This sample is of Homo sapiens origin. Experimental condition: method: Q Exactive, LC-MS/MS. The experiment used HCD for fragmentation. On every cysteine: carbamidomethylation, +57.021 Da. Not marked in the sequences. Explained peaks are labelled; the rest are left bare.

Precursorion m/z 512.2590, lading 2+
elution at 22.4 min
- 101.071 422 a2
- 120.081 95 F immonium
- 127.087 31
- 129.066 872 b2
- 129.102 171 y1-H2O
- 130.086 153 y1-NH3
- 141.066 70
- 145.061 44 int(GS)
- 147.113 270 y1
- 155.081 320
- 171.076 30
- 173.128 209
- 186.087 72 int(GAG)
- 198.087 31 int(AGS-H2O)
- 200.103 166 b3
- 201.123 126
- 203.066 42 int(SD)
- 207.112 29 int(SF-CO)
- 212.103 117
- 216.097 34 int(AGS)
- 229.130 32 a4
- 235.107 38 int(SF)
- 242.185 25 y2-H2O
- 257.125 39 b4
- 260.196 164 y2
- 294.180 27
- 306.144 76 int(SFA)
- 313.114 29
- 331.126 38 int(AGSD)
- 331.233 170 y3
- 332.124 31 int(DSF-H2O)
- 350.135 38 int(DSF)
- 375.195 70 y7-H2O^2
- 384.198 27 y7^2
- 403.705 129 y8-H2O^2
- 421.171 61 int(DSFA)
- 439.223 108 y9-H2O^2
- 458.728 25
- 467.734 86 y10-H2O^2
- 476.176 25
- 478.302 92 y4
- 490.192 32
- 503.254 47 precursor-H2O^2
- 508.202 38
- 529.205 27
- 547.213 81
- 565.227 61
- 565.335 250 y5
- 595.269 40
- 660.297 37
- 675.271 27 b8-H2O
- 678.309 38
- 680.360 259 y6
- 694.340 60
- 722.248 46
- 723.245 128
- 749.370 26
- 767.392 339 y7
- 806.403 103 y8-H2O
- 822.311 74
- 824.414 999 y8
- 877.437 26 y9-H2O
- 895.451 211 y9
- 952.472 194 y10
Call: AGAGSDSFALK, 99%
Modified residues: none; Formula: C44H70N12O16; Calculated mass: 1022.5033 Da; Error: +0.2 ppm; Cleavages seen: 10 of 10; Protein: Short/branched chain specific acyl-CoA dehydrogenase, mitochondrial (ACADSB, P45954); Taxon: Homo sapiens; Neutral mass: 1022.503 Da; Residues the ladder does not order: none